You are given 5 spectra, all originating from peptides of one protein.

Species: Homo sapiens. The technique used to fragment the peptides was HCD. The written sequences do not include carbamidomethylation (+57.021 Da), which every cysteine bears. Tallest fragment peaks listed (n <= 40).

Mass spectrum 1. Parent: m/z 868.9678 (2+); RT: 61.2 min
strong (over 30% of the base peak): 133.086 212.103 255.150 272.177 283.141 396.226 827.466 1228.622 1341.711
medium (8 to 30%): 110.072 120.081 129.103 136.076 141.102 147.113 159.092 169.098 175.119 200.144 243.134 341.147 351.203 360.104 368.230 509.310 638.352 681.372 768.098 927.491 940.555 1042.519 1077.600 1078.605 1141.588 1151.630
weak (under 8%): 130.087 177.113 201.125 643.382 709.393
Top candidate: PNALISVDFAANYLTK (confidence 99%)
Marked peaks:
ion	m/z
y1+ +K	147.113
y5+	638.352
y6+ +A	709.393
y8+ +FA	927.491
y9+ +D	1042.519
y10+ +V	1141.588
y11+ +S	1228.622
y12+ +I	1341.711
b2+ +PN	212.103
b3+ +A	283.141
b4+ +L	396.226
b5+ +I	509.310
y1-H2O+	129.103
y1-NH3+	130.087
a3+	255.150
a4+	368.230
int IS	201.125
Imm-F	120.081
Imm-Y	136.076

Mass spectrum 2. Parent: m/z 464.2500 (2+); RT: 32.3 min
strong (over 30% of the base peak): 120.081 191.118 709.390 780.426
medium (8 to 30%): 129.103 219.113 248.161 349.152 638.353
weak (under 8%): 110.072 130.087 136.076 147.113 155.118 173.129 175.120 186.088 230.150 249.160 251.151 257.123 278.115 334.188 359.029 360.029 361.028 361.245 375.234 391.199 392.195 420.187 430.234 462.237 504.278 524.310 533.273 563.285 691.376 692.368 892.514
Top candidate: FAANYLTK (confidence 90%)
Marked peaks:
ion	m/z
y1+ +K	147.113
y2+ +T	248.161
y3+ +L	361.245
y4+ +Y	524.310
y5+ +N	638.353
y6+ +A	709.390
y7+ +A	780.426
b2+ +FA	219.113
y1-H2O+	129.103
y1-NH3+	130.087
y2-H2O+	230.150
y6-H2O+	691.376
y6-NH3+	692.368
a2+	191.118
int AN	186.088
int AAN	257.123
int NY	278.115
int ANY	349.152
int NYL	391.199
int AANY	420.187
int ANYL	462.237
Imm-F	120.081
Imm-Y	136.076

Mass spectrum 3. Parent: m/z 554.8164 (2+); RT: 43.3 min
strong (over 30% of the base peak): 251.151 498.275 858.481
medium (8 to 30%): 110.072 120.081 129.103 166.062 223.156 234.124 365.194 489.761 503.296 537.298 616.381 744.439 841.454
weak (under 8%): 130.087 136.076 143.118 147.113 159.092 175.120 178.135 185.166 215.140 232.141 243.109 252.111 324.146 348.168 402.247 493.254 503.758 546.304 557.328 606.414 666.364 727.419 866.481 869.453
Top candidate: LHNQITGIGR (confidence 99%)
Marked peaks:
ion	m/z
y1+ +R	175.120
y2+ +G	232.141
y4+ +GI	402.247
y5+ +T	503.296
y6+ +I	616.381
y7+ +Q	744.439
y8+ +N	858.481
y9++ +H	498.275
b2+ +LH	251.151
b3+ +N	365.194
b4+ +Q	493.254
y7-NH3+	727.419
y8-NH3+	841.454
y9-NH3++	489.761
b3-NH3+	348.168
a2+	223.156
parent-NH3++	546.304
int IT	215.140
int NQ	243.109
int HN	252.111
Imm-H	110.072

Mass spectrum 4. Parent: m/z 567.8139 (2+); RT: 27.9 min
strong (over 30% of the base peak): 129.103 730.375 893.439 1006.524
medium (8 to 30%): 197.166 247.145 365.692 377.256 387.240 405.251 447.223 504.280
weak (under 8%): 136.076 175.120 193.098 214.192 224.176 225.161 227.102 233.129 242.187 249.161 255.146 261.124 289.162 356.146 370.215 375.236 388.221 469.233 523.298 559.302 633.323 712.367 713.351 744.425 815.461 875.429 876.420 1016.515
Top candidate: KIYPEELSR (confidence 99%)
Marked peaks:
ion	m/z
y1+ +R	175.120
y3+ +LS	375.236
y4+ +E	504.280
y5+ +E	633.323
y6+ +P	730.375
y6++	365.692
y7+ +Y	893.439
y7++	447.223
y8+ +I	1006.524
b2+ +KI	242.187
b3+ +Y	405.251
y6-H2O+	712.367
y6-NH3+	713.351
y7-H2O+	875.429
y7-NH3+	876.420
b2-H2O+	224.176
b2-NH3+	225.161
b3-H2O+	387.240
b3-NH3+	388.221
a2+	214.192
a3+	377.256
parent-NH3++	559.302
int PE	227.102
int YP-CO	233.129
int YP	261.124
int PEE	356.146
int PEEL	469.233
Imm-Y	136.076

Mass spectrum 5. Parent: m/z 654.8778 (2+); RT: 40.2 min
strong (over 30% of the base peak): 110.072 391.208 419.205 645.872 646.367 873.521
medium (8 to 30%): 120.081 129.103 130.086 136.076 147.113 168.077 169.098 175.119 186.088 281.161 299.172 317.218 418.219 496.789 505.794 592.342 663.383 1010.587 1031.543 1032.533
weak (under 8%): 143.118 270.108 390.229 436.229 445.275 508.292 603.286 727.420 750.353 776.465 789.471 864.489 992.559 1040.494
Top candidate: QGIHPLAFQGLK (confidence 99%)
Marked peaks:
ion	m/z
y1+ +K	147.113
y3+ +GL	317.218
y4+ +Q	445.275
y5+ +F	592.342
y6+ +A	663.383
y7+ +L	776.465
y8+ +P	873.521
y9+ +H	1010.587
y9++	505.794
b2+ +QG	186.088
b3+ +I	299.172
b4+ +H	436.229
b6+ +PL	646.367
b8+ +AF	864.489
y1-H2O+	129.103
y1-NH3+	130.086
b2-H2O+	168.077
b3-H2O+	281.161
b4-H2O+	418.219
b4-NH3+	419.205
b10-H2O+	1031.543
b10-NH3+	1032.533
parent-H2O++	645.872
Imm-H	110.072
Imm-F	120.081

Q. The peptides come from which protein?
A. Podocan (PODN, Q7Z5L7).

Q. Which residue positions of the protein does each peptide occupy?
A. KIYPEELSR (110-118), PNALISVDFAANYLTK (166-181), FAANYLTK (174-181), QGIHPLAFQGLK (348-359), LHNQITGIGR (388-397).

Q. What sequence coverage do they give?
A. Sequence coverage is 8% (47 of 613 residues).